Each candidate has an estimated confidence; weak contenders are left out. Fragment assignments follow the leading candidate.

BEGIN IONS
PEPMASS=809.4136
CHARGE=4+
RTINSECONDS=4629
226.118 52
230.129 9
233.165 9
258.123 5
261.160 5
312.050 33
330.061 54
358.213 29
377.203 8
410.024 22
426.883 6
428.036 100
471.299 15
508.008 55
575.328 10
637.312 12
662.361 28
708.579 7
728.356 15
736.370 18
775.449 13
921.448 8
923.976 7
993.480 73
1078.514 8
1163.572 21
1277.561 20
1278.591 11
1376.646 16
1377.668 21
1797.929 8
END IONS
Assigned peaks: [(230.129, "a2"), (258.123, "b2"), (358.213, "internal-PLF"), (471.299, "internal-PLFI"), (637.312, "b5"), (728.356, "y6"), (736.370, "b6"), (923.976, "y15^2+"), (993.480, "b8"), (1163.572, "b10"), (1277.561, "y10"), (1376.646, "y11")]
Matches:
1) AWIEHVQEVAPQPLFIVAEYWSHEVEK (prob. 90%)
Precursor mass error: +2.1 ppm
Explained intensity: 35%
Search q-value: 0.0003
Measured neutral mass: 3233.625 Da
Order taken from the database: A1-W2, I3-H5, Q7-E8, V9-A10, P11-Q12, P13-I16, A18-W21, S22-K27

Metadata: Runs appear to be phosphoproteomic analyses (HAMMOC phosphopeptide enrichment) of Klebsiella pneumoniae and a magA-related sample. The digesting enzyme was trypsin.